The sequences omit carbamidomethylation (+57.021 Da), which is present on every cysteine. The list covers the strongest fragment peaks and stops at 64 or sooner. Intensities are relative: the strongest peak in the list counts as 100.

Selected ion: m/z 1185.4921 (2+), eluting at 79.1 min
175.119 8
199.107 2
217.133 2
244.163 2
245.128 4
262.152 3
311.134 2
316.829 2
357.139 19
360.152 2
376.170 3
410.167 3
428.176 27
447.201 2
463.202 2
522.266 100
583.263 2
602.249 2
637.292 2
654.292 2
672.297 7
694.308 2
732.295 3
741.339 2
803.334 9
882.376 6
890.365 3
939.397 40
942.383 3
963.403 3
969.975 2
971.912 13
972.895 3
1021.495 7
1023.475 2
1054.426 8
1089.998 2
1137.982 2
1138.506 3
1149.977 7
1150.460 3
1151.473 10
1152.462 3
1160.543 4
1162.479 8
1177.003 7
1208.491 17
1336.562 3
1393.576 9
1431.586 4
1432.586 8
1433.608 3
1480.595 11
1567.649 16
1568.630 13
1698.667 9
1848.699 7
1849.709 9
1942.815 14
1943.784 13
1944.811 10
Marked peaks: y4 = 522.266; y9 = 939.397; b5 = 428.176; int(PGSD) = 357.139; y12 = 1208.491; y16 = 1567.649; y19 = 1942.815; y19²⁺ = 971.912; y15 = 1480.595; y11 = 1151.473; b8 = 803.334; y14 = 1393.576; y17 = 1698.667; b20 13C = 1849.709; y1 = 175.119; b12 = 1162.479; y10 = 1054.426; b20 = 1848.699; b7 = 672.297; y23²⁺ = 1149.977; y8 = 882.376; b15 = 1431.586; y2-NH3 = 245.128; y2 = 262.152; y19-NH3²⁺ = 963.403; b5-H2O = 410.167; y15-NH3²⁺ = 732.295; b9 = 890.365; int(PFM) = 376.170; y13 = 1336.562; y5 = 637.292; y6 = 694.308; int(PFMS) = 463.202; b7-H2O = 654.292; int(DPF) = 360.152
ID: APGSDPFMSSGQGPN[Deamidated]GGMGDPYSR
Match confidence: 99%
Alternatives: nothing close
Mods: deamidation on N15
Molecular formula: C98H144N28O37S2
Theoretical neutral mass: 2368.9689 Da
Mass error: +0.3 ppm
Share of listed intensity explained: 79%
Bonds covered: 17 of 23
Organism: Homo sapiens
Neutral mass: 2368.970 Da
Residues whose order the peaks leave open: P2-D5, P6-F7, G17-M18, P21-Y22

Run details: Taxonomy: Homo sapiens. Conditions of this sample: strain: K562; treatment: none (nuclear proteome); extract: nuclear extract, FASP digest; method: label-free, SAX fractionation; fraction: SAX pH 3. The enzyme used for digestion was trypsin. Note that fragmentation was by HCD.